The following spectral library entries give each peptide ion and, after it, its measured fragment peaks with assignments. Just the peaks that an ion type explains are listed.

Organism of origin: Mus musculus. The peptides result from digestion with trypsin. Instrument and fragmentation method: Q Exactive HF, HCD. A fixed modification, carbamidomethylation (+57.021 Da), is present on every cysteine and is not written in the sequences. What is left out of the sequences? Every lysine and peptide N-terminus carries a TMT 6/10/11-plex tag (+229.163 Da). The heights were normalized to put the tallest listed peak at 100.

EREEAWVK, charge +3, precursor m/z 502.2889
159.0918 : 100 = Imm-W
230.1704 : 85 = whole tag
258.1605 : 15 = b2++
331.2176 : 11 = y3++
359.2126 : 10 = b1
376.2754 : 83 = y1
387.2032 : 22 = b4++
422.7212 : 10 = b5++
475.3442 : 52 = y2
498.2874 : 13 = b2-NH3
627.3303 : 28 = b3-NH3
661.4243 : 18 = y3
756.3727 : 28 = b4-NH3
773.4003 : 11 = b4
827.4105 : 26 = b5-NH3
844.4357 : 9 = b5
1002.5212 : 14 = a6
1030.5153 : 9 = b6
Estimated confidence: 99%

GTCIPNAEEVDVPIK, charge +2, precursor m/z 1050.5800
212.1031 : 5 = int(PN)
230.1704 : 46 = whole tag
376.2755 : 45 = y1
388.2394 : 13 = b2
412.1824 : 4 = int(PNAE)
489.3602 : 3 = y2
520.2758 : 31 = a3
541.2258 : 6 = int(PNAEE)
548.2704 : 90 = b3
586.4127 : 100 = y3
633.3594 : 47 = a4
661.3547 : 50 = b4
685.4808 : 24 = y4
872.4517 : 6 = b6
899.5701 : 4 = y6
1072.5361 : 4 = b8
1201.5731 : 12 = b9
1415.6642 : 15 = b11
Estimated confidence: 99%

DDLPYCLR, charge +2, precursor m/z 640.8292
133.0431 : 19 = Imm-C(cam)
136.0757 : 9 = Imm-Y
158.0924 : 19 = y1-NH3
175.1190 : 56 = y1
230.1703 : 57 = whole tag
233.1288 : 13 = int(PY-CO)
261.1232 : 10 = int(PY)
271.1763 : 10 = y2-NH3
288.2029 : 8 = y2
345.1966 : 20 = b1
421.1537 : 24 = int(PYC)
431.2073 : 11 = y3-NH3
460.2236 : 100 = b2
534.2383 : 4 = int(LPYC)
545.3140 : 8 = a3
573.3080 : 68 = b3
670.3615 : 4 = b4
691.3220 : 16 = y5-NH3
708.3500 : 16 = y5
805.4278 : 11 = a5
821.4335 : 48 = y6
833.4236 : 18 = b5
936.4594 : 11 = y7
Estimated confidence: 99%